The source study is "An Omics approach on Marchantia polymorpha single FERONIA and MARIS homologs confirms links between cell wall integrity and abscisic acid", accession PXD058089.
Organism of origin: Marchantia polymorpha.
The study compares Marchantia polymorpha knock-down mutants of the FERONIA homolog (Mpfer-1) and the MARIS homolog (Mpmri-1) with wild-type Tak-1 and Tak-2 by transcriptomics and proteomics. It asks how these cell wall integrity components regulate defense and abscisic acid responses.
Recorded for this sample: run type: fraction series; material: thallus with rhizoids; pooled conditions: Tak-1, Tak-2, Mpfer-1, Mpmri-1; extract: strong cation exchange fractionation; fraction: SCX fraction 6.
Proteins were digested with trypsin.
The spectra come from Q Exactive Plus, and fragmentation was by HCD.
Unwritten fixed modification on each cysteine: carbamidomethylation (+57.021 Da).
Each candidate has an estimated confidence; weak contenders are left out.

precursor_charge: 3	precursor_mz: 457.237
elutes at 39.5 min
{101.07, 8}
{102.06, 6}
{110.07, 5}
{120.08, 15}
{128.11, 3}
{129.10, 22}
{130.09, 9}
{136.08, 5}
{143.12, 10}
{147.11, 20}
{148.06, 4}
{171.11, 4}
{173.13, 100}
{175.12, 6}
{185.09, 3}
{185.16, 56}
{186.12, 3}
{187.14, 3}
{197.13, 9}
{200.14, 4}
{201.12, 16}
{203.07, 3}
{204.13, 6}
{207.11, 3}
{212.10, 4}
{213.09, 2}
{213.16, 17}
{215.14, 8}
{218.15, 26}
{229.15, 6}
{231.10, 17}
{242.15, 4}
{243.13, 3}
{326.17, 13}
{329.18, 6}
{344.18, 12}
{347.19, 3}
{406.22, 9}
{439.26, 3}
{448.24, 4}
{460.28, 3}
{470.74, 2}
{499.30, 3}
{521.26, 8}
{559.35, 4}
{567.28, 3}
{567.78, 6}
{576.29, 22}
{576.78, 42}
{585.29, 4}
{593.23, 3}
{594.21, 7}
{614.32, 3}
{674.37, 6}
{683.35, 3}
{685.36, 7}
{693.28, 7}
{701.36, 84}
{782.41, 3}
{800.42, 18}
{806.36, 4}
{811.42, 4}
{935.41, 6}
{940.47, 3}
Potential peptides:
- SLQTEHDVLEAK (secure)
Chemical formula: C58H96N16O22 | Share of listed intensity explained: 63% | Bonds covered: 10 of 11 | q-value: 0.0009 | Cleavage: one end was not made by the enzyme
Annotated peaks:
147.11,y1
218.15,y2
347.19,y3
460.28,y4
559.35,y5
674.37,y6
811.42,y7
406.22,y7++
940.47,y8
470.74,y8++
521.26,y9++
585.29,y10++
201.12,b2
329.18,b3
576.78,b10++
129.10,y1-H2O
130.09,y1-NH3
200.14,y2-H2O
576.29,y10-H2O++
567.78,b10-H2O++
173.13,a2
185.16,VL-CO internal
213.09,TE-H2O internal
213.16,VL internal
215.14,LE-CO internal
231.10,TE internal
242.15,LQ internal
243.13,LE internal
101.07,imm Q
102.06,imm E
110.07,imm H